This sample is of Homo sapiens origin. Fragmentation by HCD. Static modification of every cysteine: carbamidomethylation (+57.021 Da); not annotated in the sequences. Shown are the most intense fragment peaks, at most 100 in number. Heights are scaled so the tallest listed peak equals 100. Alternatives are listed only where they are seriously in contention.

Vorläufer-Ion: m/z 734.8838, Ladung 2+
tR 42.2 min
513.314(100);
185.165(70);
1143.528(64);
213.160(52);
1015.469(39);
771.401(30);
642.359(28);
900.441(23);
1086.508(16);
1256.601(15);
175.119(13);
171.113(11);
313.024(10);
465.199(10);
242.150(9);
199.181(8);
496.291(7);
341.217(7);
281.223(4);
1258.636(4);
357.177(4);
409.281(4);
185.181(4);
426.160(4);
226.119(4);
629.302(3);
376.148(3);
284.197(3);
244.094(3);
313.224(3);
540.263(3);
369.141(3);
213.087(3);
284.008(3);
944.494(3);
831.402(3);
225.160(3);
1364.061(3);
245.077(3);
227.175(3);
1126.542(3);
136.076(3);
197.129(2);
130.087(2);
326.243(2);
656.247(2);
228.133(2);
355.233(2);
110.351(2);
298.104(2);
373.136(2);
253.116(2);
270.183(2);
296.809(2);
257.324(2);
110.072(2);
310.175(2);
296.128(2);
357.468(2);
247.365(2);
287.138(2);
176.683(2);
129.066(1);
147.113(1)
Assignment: VLLGADEEEPQLR
Conf.: 99%
Runners-up: n/a
Mods: none
Formula: C63H105N17O23
Theoretical neutral mass: 1467.7569 Da
Intensity explained: 81%
Backbone bonds with an ion: 9 of 12
Source protein: Thiamine-triphosphatase (THTPA, Q9BU02)
Protein positions: 131-143
Peak annotations: y4 (513.314); a2 (185.165); y10 (1143.528); b2 (213.160); y8 (1015.469); y6 (771.401); y5 (642.359); y7 (900.441); y9 (1086.508); y11 (1256.601); y1 (175.119); int LG (171.113); int QL (242.150); int LL-CO (199.181); y4-NH3 (496.291); int LGAD (357.177); int PQ (226.119); int LLG (284.197); int GAD (244.094); int DE (245.077); int LL (227.175); b3 (326.243); int LLGA (355.233); int GADE (373.136); int GA (129.066)